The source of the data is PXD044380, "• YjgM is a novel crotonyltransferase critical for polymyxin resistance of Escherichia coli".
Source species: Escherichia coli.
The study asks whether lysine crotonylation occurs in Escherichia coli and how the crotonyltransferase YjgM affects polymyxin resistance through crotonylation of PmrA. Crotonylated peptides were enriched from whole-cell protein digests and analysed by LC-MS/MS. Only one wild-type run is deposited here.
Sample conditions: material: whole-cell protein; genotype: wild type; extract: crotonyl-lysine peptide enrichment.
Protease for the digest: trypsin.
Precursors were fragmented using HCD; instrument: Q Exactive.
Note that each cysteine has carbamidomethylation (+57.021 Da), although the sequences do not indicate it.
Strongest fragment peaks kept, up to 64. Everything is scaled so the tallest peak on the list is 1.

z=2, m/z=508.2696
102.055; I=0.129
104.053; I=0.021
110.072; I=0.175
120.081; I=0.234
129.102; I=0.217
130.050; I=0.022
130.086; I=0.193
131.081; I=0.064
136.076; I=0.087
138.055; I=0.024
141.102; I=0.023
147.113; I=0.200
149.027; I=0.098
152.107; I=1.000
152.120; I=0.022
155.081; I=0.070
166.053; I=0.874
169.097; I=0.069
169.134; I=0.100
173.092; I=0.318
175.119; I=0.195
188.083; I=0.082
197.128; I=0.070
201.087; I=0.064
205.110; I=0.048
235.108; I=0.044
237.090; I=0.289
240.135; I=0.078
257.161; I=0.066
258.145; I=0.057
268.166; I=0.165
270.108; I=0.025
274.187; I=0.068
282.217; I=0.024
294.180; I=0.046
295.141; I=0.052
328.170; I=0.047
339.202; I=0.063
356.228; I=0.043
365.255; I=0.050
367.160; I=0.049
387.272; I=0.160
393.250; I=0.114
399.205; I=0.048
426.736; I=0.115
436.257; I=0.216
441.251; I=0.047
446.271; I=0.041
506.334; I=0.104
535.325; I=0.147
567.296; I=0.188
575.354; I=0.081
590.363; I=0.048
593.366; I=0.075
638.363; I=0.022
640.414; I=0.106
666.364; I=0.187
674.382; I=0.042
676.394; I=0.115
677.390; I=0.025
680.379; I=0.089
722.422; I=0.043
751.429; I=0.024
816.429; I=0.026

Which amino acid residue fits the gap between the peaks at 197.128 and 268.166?
They sit 71.038 apart, and that matches alanine (A) (residue mass 71.037).

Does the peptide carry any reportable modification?
Modified: yes (crotonylation on K5 and oxidation on M9).

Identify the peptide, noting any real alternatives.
{"VPAAK[+68.0262]MLAM[+15.9949]": "90%"}

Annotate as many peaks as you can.
102.055	y1-CH4SO
104.053	imm(M)
166.053	y1
169.134	a2
173.092	y2-CH4SO
197.128	b2
237.090	y2
240.135	int(PAA)
268.166	b3
339.202	b4
399.205	int(AK[+68.0262]M)
436.257	int(PAAK[+68.0262])
441.251	int(K[+68.0262]ML)
535.325	b5
567.296	int(PAAK[+68.0262]M)
666.364	b6
680.379	int(PAAK[+68.0262]ML)